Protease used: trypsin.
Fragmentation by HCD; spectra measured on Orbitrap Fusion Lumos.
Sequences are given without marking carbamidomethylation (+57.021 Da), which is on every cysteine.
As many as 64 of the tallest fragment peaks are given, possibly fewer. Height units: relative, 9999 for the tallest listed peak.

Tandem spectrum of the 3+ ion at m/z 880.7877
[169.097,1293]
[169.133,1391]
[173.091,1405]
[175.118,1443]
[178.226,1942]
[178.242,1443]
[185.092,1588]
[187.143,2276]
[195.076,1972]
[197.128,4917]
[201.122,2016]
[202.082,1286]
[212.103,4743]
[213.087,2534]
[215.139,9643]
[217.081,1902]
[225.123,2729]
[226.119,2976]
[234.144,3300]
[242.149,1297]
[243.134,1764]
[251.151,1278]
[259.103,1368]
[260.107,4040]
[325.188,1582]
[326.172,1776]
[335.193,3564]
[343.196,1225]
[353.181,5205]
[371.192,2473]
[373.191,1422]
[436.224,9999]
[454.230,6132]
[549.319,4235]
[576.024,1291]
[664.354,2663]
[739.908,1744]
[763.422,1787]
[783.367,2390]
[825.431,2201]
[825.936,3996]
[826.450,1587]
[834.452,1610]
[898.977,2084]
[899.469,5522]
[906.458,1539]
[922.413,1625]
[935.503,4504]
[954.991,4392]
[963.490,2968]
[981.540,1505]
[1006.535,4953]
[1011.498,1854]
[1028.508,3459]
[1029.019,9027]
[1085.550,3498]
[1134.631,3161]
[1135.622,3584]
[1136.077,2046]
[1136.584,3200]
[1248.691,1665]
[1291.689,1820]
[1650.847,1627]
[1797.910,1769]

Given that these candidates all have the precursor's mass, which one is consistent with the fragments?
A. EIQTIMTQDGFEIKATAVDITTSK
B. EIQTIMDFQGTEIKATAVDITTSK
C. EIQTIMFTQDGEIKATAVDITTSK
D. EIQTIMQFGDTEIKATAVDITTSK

EIQTIMQFGDTEIKATAVDITTSK, choice D.

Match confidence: 99%
Peak annotations: 234.144 y2 +SK; 335.193 y3 +T; 549.319 y5 +IT; 664.354 y6 +D; 763.422 y7 +V; 834.452 y8 +A; 935.503 y9 +T; 1006.535 y10 +A; 1134.631 y11 +K; 825.431 y16^2+; 898.977 y17^2+ +F; 1028.508 y19^2+ +MQ; 243.134 b2 +EI; 371.192 b3 +Q; 225.123 b2-H2O; 353.181 b3-H2O; 454.230 b4-H2O; 215.139 a2; 343.196 a3; 373.191 internal-IMQ; 825.936 y16^2+ isotope